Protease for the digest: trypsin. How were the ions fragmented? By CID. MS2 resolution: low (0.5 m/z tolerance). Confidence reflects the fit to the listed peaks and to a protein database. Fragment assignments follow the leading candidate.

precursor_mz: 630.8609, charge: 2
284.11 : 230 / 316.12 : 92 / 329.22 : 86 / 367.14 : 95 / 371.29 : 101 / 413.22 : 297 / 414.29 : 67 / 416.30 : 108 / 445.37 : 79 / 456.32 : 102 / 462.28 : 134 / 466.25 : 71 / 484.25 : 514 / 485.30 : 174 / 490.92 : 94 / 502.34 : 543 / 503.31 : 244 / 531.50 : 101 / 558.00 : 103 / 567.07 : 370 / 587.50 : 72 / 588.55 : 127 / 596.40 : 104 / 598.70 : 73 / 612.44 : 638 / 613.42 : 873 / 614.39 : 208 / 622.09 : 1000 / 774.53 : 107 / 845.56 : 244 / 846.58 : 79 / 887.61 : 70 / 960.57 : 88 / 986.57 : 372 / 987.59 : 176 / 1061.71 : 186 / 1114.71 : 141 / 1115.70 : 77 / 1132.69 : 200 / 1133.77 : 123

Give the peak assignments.
y4 at 445.37, y7 at 774.53, y8 at 845.56, y9 at 960.57, y10 at 1061.71, y10++ at 531.50, y11 at 1132.69, y11++ at 567.07, b4 at 416.30, b9 at 887.61, b10 at 986.57, b11 at 1114.71, b3-NH3 at 284.11, b11++ or y11-H2O++ at 558.00, prec-H2O++ at 622.09, y8 13C at 846.58, b10 13C at 987.59, y11 13C at 1133.77

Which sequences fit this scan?
KATDATVEAVKK (confidence 99%)

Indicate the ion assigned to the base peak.
That peak, m/z 622.09, is prec-H2O++: the whole peptide after loss of water.

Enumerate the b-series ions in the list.
b4, b9, b10 and b11.

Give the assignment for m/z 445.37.
The ion y4 gives the peak at m/z 445.37; it corresponds to the last 4 residues (AVKK), charge 1+.